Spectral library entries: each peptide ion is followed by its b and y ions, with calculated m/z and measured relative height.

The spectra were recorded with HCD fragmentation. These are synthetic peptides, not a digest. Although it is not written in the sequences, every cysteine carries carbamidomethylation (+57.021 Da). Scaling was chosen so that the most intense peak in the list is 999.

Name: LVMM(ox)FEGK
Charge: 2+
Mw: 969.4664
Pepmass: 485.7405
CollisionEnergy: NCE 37
mz_array: [147.113,204.134,213.160,333.177,480.245,627.281,758.321]
intensity_array: [826,895,999,427,594,216,368]
ion: ["y1+","y2+","b2+","y3+","y4+","y5+","y6+"]

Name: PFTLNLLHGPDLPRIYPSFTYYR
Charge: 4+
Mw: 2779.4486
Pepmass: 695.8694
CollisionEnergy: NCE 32
mz_array: [175.119,245.128,338.182,346.176,459.260,467.227,468.769,497.279,501.246,562.323,573.303,596.642,602.293,603.319,661.336,686.387,699.030,731.878,736.725,774.739,788.420,799.471,812.434,836.394,845.933,846.116,894.459,895.139,922.970,933.446,991.500,1016.554,1048.042,1096.510,1104.584,1161.605,1209.594,1218.147]
intensity_array: [75,270,13,124,35,32,58,44,21,8,88,11,26,24,400,127,52,88,40,136,547,44,141,26,37,507,379,345,999,65,739,11,222,23,56,78,23,20]
ion: ["y1+","b2+","y2+","b3+","b4+","y7++","b8++","b9++","y3+","b15+++","b5+","y14+++","y4+","b11++","y16+++","b6+","y17+++","y11++","y18+++","y19+++","y12++","b7+","y20+++","y6+","y13++","y21+++","y14++","y22+++","y15++","y7+","y16++","b18++","y17++","y8+","y18++","y19++","y9+","y20++"]

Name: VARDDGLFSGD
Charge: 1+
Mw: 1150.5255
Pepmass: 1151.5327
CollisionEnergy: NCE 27
mz_array: [327.214,442.241,557.268,614.289,874.442,961.474,981.427,1018.495]
intensity_array: [73,124,999,34,62,34,49,178]
ion: ["b3+","b4+","b5+","b6+","b8+","b9+","y9+","b10+"]

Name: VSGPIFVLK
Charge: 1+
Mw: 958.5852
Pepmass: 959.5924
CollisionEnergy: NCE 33
mz_array: [147.113,244.129,260.197,341.182,359.265,454.266,506.334,601.334,700.403,716.471,773.492,813.487,860.524]
intensity_array: [173,51,346,124,298,272,751,999,406,159,358,105,195]
ion: ["y1+","b3+","y2+","b4+","y3+","b5+","y4+","b6+","b7+","y6+","y7+","b8+","y8+"]

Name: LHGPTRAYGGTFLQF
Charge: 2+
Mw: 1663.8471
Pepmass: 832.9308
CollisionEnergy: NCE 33
mz_array: [166.086,251.150,294.145,308.172,407.229,477.251,505.762,556.286,629.820,662.373,686.362,733.410,750.391,776.389,896.474,953.495,1010.517,1111.564,1258.633,1357.690,1371.717,1414.711]
intensity_array: [125,999,176,220,28,25,60,434,533,35,195,58,85,74,75,50,57,187,442,81,318,447]
ion: ["y1+","b2+","y2+","b3+","y3+","b9++","b10++","b11++","b12++","b6+","b13++","b7+","b14++","y14++","b8+","b9+","b10+","b11+","b12+","y12+","b13+","y13+"]

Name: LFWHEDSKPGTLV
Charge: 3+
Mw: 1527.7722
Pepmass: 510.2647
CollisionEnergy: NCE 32
mz_array: [118.086,231.170,261.160,486.292,541.777,614.387,634.817,649.812,701.419,706.354,708.351,713.341,816.446,828.367,915.400,945.489,1043.495,1082.548]
intensity_array: [226,78,110,247,999,29,505,89,98,32,534,40,114,73,46,330,47,109]
ion: ["y1+","y2+","b2+","y5+","y10++","y6+","y11++","b11++","y7+","b12++","y12++","b5+","y8+","b6+","b7+","y9+","b8+","y10+"]

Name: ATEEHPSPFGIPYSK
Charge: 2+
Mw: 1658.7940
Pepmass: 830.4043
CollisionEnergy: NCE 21
mz_array: [147.113,234.145,397.208,431.177,494.261,568.236,615.319,664.366,679.841,744.362,752.321,794.886,908.488,995.520,996.442,1053.464,1092.572,1166.548,1229.631,1426.664]
intensity_array: [26,76,16,19,999,712,210,43,161,105,92,46,99,57,51,21,712,731,42,46]
ion: ["y1+","y2+","y3+","b4+","y4+","b5+","y11++","y6+","y12++","y13++","b7+","y14++","y8+","y9+","b9+","b10+","y10+","b11+","y11+","b13+"]

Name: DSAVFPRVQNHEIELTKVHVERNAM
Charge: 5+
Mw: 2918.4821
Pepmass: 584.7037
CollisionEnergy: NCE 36
mz_array: [150.058,203.066,221.095,274.103,286.141,373.172,428.708,478.243,491.239,542.290,592.814,602.649,620.282,649.356,713.877,719.350,768.406,770.419,800.757,834.941,849.780,856.409,955.478,1083.573,1184.620]
intensity_array: [823,843,39,225,48,93,999,279,229,200,235,139,461,295,352,647,153,605,439,229,150,726,235,75,91]
ion: ["y1+","b2+","y2+","b3+","y7+++","b4+","y7++","y8++","y4+","y9++","y10++","y15+++","y5+","y11++","y12++","y6+","y19+++","y13++","y20+++","y14++","y21+++","y7+","y8+","y9+","y10+"]